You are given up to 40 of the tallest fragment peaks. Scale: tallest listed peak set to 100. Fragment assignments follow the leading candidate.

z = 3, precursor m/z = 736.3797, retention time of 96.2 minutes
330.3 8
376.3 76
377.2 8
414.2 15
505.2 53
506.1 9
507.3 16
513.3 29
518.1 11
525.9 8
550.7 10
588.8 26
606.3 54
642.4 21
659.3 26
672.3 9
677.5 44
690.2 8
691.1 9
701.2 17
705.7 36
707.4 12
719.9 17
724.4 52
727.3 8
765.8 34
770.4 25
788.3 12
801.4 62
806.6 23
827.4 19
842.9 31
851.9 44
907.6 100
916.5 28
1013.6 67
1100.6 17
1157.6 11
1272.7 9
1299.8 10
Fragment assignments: 376.3: y1, 505.2: y2, 606.3: y3, 677.5: y4, 806.6: y5, 525.9: y7++, 691.1: y10++, 414.2: b2, 513.3: b3, 642.4: b4, 770.4: b5, 827.4: b6, 1013.6: b7, 507.3: b7++, 1100.6: b8, 550.7: b8++, 1157.6: b9, 1272.7: b10, 701.2: b11++, 765.8: b12++, 801.4: b13++, 851.9: b14++, 916.5: b15++, 659.3: y4-H2O, 330.3: y4-H2O++, 788.3: y5-H2O, 588.8: y9-H2O++, 842.9: b14-H2O++, 907.6: b15-H2O++, 377.2: y1 iso1, 506.1: y2 iso1
Possible peptides:
1. [TMT6plex]-LAVEQGWSGDEEATEK[TMT6plex]	0.99
Chemical formula: C90[13C]8H153N21[15N]2O34
Calculated monoisotopic mass: 2206.1159 Da
Error: +0.6 ppm
Intensity explained: 85%
Bond coverage: 14 of 15
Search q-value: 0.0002
Source protein: Pre-rRNA-processing protein TSR2 homolog (PAPYR_3690, A0ABQ8UM76)
Location: 28-43
Species: Paratrimastix pyriformis

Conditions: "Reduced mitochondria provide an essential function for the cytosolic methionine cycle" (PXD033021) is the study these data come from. The specimen is from Paratrimastix pyriformis. Recorded for this sample: material: cells; tmt channels: differential centrifugation subcellular fractions (LOPIT). Proteins were subjected to digestion with trypsin. Instrument used: Orbitrap Fusion. Fragmentation used: CID. Fragments were measured at unit resolution, so match them within 0.5 m/z.